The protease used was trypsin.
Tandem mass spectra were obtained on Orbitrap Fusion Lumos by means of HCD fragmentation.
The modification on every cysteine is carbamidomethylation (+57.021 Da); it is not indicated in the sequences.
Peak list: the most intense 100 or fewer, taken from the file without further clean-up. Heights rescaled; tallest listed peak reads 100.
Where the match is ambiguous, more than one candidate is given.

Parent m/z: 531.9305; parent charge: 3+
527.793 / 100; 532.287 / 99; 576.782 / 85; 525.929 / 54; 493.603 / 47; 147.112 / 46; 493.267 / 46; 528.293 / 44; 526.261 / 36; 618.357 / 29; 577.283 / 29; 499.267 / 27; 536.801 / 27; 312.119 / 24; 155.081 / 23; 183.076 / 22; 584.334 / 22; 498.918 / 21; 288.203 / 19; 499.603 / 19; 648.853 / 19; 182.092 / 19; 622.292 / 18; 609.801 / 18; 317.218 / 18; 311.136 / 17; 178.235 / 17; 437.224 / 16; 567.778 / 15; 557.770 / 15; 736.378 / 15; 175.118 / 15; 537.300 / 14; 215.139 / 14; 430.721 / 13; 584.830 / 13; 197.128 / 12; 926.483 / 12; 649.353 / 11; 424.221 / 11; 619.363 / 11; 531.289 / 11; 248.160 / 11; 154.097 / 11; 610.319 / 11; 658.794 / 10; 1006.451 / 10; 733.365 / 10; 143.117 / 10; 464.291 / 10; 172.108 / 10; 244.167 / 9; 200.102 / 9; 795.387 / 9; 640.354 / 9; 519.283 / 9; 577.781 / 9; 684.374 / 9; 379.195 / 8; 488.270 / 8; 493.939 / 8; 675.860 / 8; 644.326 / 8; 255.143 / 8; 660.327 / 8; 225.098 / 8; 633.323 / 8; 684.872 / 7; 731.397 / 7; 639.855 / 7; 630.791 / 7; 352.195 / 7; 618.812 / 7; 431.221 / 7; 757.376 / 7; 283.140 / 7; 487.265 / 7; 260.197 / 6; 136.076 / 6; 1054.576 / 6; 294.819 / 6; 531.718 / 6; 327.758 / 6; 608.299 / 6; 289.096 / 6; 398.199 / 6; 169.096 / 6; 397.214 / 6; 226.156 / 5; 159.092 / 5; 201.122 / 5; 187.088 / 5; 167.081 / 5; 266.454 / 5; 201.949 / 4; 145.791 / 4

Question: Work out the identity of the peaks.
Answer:
527.793 → y10-98^2
576.782 → y10^2
525.929 → prec-18^3
147.112 → y1
528.293 → y10-98^2 13C
526.261 → prec-18^3 13C
618.357 → y6
577.283 → y10^2 13C
499.267 → prec-98^3
312.119 → b3-17
155.081 → int. PG
183.076 → b2-17
584.334 → y11-98^2
499.603 → prec-98^3 13C
648.853 → y12-98^2
182.092 → b2-18
317.218 → y3
311.136 → b3-18
567.778 → y10-18^2
584.830 → y11-98^2 13C
649.353 → y12-98^2 13C
424.221 → b4-18
619.363 → y6 13C
658.794 → b12-18^2
733.365 → y13^2
464.291 → y4
172.108 → a2
200.102 → b2
577.781 → y10^2 13C2
684.374 → y13-98^2
633.323 → y11^2
684.872 → y13-98^2 13C
618.812 → b12-98^2
260.197 → y2
1054.576 → y10-98

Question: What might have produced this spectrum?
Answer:
- QAELPNRS(ph)PGFGIK	99%

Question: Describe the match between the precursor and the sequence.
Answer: The theoretical m/z is 531.9310, which gives an error of -1.0 ppm.

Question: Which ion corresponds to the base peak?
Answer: Ion y10-98^2 is the peak at m/z 527.793: the last 10 residues (PNRSPGFGIK), charge 2+ after loss of phosphoric acid.

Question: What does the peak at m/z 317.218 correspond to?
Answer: Ion: y3. m/z: 317.218. Corresponds to the last 3 residues (GIK), charge 1+.

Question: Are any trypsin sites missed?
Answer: After R7; 1 in total.